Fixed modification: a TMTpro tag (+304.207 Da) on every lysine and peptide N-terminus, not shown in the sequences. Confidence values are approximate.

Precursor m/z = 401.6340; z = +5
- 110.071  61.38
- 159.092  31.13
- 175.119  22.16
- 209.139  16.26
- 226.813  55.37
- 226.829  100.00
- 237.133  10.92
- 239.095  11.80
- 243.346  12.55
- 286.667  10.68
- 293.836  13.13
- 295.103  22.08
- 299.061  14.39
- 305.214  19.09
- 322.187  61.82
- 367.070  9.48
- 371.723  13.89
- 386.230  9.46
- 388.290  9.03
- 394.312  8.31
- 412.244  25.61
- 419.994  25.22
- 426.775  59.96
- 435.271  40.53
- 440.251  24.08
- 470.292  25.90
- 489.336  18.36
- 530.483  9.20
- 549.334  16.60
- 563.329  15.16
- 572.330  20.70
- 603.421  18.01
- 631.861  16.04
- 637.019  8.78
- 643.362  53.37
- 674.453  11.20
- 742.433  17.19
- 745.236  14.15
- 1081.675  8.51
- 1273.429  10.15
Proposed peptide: KDSWHVAHIFR
Confidence: 99%
Modified residues: only the fixed ones; Molecular formula: C81[13C]14H144N22[15N]4O21; Theoretical neutral mass: 2003.1350 Da; Share of listed intensity explained: 56%; Bonds covered: 9 of 10; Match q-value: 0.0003; Neutral mass: 2003.134 Da
Ions assigned:
- 110.071  61.38 Imm-H
- 159.092  31.13 Imm-W
- 175.119  22.16 y1
- 209.139  16.26 internal HV-CO
- 226.813  55.37 none
- 226.829  100.00 none
- 237.133  10.92 internal HV
- 239.095  11.80 none
- 243.346  12.55 none
- 286.667  10.68 y4++
- 293.836  13.13 y7+++
- 295.103  22.08 none
- 299.061  14.39 none
- 305.214  19.09 tag ion
- 322.187  61.82 y2
- 367.070  9.48 none
- 371.723  13.89 y6++
- 386.230  9.46 none
- 388.290  9.03 none
- 394.312  8.31 none
- 412.244  25.61 none
- 419.994  25.22 none
- 426.775  59.96 b2++
- 435.271  40.53 y3
- 440.251  24.08 y7++
- 470.292  25.90 b3++
- 489.336  18.36 none
- 530.483  9.20 none
- 549.334  16.60 none
- 563.329  15.16 b4++
- 572.330  20.70 y4
- 603.421  18.01 none
- 631.861  16.04 b5++
- 637.019  8.78 none
- 643.362  53.37 y5
- 674.453  11.20 none
- 742.433  17.19 y6
- 745.236  14.15 none
- 1081.675  8.51 none
- 1273.429  10.15 none

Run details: The proteins underwent trypsin digestion. Instrument for these spectra: Orbitrap Fusion Lumos.